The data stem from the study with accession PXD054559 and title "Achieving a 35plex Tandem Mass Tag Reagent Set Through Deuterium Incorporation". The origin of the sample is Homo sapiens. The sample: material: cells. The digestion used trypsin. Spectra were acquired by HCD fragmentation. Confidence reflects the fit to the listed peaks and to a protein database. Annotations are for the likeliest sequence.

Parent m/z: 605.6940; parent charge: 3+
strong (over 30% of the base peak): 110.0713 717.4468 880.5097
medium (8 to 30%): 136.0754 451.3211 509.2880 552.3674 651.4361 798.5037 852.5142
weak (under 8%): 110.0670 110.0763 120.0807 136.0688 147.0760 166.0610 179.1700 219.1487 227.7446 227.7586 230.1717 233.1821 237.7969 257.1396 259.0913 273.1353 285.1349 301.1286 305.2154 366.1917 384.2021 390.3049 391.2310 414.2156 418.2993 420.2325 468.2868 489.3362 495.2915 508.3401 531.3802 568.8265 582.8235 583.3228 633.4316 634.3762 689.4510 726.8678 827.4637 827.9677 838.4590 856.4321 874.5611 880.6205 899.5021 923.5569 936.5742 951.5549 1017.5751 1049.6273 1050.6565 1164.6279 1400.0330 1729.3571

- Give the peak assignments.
  110.07 → imm H
120.08 → imm F
136.08 → imm Y
257.14 → int HF-CO
273.14 → int YH-CO
285.13 → int HF
301.13 → int YH
305.22 → intact tag
384.20 → int HFV
390.30 → a1
414.22 → int LYH
418.30 → b1
451.32 → y1
468.29 → y5 2+
489.34 → b2
509.29 → b6 2+
552.37 → y2
582.82 → b7 2+
583.32 → b7 2+ isotope
633.43 → y3-H2O
651.44 → y3
689.45 → a4
717.45 → b4
798.50 → y4
852.51 → a5
880.51 → b5
1017.58 → b6
1164.63 → b7

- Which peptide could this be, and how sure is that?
  (+304.21)-LADLYHFVTK(+304.21)
Assignment confidence: 99%

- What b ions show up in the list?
  b1, b2, b4, b5, b6 and b7.